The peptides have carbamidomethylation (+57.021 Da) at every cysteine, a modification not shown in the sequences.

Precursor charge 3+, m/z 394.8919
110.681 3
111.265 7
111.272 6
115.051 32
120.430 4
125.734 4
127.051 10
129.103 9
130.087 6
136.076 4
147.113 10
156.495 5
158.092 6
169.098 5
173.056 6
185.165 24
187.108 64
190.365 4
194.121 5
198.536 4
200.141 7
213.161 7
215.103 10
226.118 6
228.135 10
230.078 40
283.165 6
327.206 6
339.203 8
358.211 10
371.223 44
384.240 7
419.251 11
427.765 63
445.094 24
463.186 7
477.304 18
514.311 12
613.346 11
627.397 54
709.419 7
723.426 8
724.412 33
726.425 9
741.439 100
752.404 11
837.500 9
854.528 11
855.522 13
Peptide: GGDVINLRPNK
Conf.: almost certain
Calculated mass: 1181.6517 Da
Matched intensity: 77%
Source protein: Ras-related protein Rab-23 (RAB23, Q9ULC3)
Protein's organism: Homo sapiens
Observed mass: 1181.654 Da
Residues the ladder does not order: P9-N10
Peak identities:
  115.051 b2
  129.103 y1-H2O
  130.087 y1-NH3
  147.113 y1
  173.056 internal GD
  185.165 internal VI-CO
  187.108 internal DV-CO
  200.141 internal IN-CO
  213.161 internal VI
  215.103 internal DV
  228.135 internal IN
  230.078 b3
  327.206 internal VIN
  358.211 y3
  371.223 y6 2+
  384.240 internal NLR
  419.251 y7-NH3 2+
  427.765 y7 2+
  477.304 y8 2+
  514.311 y4
  627.397 y5
  724.412 y6-NH3
  741.439 y6
  837.500 y7-NH3
  854.528 y7

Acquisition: Biological source: Homo sapiens. Frag. method: HCD.